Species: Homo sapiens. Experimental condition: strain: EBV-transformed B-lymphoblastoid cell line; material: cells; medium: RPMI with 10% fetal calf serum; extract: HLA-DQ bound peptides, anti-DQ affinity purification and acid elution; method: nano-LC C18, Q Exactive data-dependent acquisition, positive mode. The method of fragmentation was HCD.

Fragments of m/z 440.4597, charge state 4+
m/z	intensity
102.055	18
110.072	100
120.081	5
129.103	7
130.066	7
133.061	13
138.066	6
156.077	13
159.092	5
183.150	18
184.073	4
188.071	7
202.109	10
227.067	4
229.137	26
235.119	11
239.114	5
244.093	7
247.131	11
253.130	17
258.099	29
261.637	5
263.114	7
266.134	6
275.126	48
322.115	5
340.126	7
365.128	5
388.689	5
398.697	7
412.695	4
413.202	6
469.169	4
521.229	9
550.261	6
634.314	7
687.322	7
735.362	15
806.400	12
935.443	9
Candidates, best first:
  HHPISDHEATLRC(+57.02)W - toss-up
  HHPLSDHEATLRC(+57.02)W - toss-up
Measured neutral mass: 1757.810 Da
Fragment assignments, assuming the first:
102.055	18	imm(E)
110.072	100	imm(H)
120.081	5	n/a
129.103	7	n/a
130.066	7	n/a
133.061	13	n/a
138.066	6	b(2)++
156.077	13	n/a
159.092	5	imm(W)
183.150	18	n/a
184.073	4	n/a
188.071	7	n/a
202.109	10	n/a
227.067	4	n/a
229.137	26	n/a
235.119	11	int. HP
239.114	5	n/a
244.093	7	n/a
247.131	11	a(2)+
253.130	17	n/a
258.099	29	n/a
261.637	5	n/a
263.114	7	n/a
266.134	6	n/a
275.126	48	b(2)+
322.115	5	int. SDH-H2O
340.126	7	int. SDH
365.128	5	y(2)+
388.689	5	n/a
398.697	7	n/a
412.695	4	b(7)++
413.202	6	int. PISD
469.169	4	int. SDHE
521.229	9	y(3)+
550.261	6	int. PISDH
634.314	7	y(4)+
687.322	7	b(6)+
735.362	15	y(5)+
806.400	12	y(6)+
935.443	9	y(7)+